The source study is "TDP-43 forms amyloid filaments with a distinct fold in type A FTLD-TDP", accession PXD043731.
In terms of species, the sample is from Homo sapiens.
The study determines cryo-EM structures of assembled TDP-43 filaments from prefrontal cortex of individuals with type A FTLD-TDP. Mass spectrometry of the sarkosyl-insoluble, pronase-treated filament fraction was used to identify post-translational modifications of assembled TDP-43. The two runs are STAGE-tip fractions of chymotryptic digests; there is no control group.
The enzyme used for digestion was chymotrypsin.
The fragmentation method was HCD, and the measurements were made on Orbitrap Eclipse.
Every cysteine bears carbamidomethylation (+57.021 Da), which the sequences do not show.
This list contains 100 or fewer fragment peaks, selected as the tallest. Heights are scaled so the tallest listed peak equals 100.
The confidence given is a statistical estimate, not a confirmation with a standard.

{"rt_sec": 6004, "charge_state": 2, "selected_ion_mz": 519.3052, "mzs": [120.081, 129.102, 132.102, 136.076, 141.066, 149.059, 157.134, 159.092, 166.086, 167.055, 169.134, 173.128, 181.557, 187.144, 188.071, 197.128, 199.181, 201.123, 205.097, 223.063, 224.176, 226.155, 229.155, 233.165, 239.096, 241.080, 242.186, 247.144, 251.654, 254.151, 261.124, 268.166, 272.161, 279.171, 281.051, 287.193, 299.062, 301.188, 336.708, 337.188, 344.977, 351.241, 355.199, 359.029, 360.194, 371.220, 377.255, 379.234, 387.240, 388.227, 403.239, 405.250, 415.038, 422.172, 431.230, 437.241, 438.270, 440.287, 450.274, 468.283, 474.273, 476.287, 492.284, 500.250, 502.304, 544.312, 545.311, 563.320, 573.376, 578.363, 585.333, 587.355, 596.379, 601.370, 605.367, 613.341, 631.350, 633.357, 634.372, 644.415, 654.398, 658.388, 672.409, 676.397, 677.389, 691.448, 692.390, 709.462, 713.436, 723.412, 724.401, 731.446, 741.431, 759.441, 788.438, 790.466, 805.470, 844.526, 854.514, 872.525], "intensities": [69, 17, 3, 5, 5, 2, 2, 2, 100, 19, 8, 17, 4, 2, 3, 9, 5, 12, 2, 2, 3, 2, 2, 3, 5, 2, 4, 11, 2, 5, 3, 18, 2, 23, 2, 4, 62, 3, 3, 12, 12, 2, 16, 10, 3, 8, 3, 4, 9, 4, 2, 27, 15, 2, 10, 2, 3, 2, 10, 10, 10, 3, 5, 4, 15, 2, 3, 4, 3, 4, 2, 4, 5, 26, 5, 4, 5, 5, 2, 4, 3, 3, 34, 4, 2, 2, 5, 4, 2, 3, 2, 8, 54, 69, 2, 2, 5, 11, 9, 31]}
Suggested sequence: KLYPVASLF (confident)
Formula: C52H80N10O12
Calculated monoisotopic mass: 1036.5957 Da
Explained intensity: 66%
Stretches of unproven order: K1-L2
Annotated peaks:
- y1, 166.086
- y2, 279.171
- y4, 437.241
- y6, 633.357
- b2, 242.186
- b3, 405.250
- b4, 502.304
- b4²⁺, 251.654
- b5, 601.370
- b5²⁺, 301.188
- b6, 672.409
- b6²⁺, 336.708
- b7, 759.441
- b8, 872.525
- b2-H2O, 224.176
- b3-H2O, 387.240
- b3-NH3, 388.227
- b6-H2O, 654.398
- b7-H2O, 741.431
- b7-H2O²⁺, 371.220
- b8-H2O, 854.514
- a3, 377.255
- a5, 573.376
- a6, 644.415
- a7, 731.446
- a8, 844.526
- int PV-CO, 169.134
- int SL-CO, 173.128
- int PV, 197.128
- int SL, 201.123
- int ASL-H2O, 254.151
- int YP, 261.124
- int PVA, 268.166
- int ASL, 272.161
- int PVAS, 355.199
- int YPV, 360.194
- int YPVA, 431.230
- int PVASL, 468.283
- imm(F), 120.081
- imm(Y), 136.076